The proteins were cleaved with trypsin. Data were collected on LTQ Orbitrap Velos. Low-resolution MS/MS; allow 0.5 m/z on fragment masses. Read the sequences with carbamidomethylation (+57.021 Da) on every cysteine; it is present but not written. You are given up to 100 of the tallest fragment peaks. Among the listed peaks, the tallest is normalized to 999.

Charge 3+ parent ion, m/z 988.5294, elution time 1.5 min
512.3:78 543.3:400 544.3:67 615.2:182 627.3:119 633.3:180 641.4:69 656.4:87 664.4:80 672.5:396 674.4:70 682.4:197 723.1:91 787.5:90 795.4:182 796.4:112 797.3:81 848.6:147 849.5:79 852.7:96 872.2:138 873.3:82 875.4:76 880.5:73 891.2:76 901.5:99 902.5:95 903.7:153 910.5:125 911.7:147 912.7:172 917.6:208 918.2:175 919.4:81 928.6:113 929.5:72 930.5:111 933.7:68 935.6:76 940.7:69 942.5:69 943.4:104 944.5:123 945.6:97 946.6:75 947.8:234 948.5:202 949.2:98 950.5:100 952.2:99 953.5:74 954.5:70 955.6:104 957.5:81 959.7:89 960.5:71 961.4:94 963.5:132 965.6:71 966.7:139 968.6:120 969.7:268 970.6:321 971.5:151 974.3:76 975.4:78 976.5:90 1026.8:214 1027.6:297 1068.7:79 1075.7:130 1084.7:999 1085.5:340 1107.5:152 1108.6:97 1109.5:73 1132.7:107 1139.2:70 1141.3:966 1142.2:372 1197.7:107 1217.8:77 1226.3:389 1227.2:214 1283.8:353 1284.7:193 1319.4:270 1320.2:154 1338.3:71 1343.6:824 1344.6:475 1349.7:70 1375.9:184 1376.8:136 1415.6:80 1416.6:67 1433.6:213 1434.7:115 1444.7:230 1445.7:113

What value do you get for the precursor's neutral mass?
Subtract 1.00728 from the m/z and multiply the result by 3: 2962.566 Da.

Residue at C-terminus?
Lysine (K)

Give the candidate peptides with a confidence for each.
LVLADGLIDASAQHPELIIDM(ox)ATLTGAAK (high)

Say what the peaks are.
* 512.3 = b5
* 543.3 = y6-17
* 544.3 = y6-17 iso1
* 664.4 = b7-18
* 682.4 = b7
* 795.4 = b8
* 796.4 = b8 iso1
* 910.5 = b9
* 948.5 = y18^2
* 963.5 = b10-18
* 976.5 = y10-18 or b19-18^2
* 1027.6 = y20^2
* 1068.7 = b11
* 1107.5 = y11
* 1108.6 = y11 iso1
* 1141.3 = y22^2
* 1217.8 = y24-18^2
* 1226.3 = y24^2
* 1283.8 = y25^2
* 1338.3 = b26^2

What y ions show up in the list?
y11, y18, y20, y22, y24 and y25.

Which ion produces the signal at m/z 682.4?
The peak at m/z 682.4 is the ion b7, which here means the first 7 residues (LVLADGL), charge 1+.

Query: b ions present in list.
b5, b7, b8, b9, b11 and b26.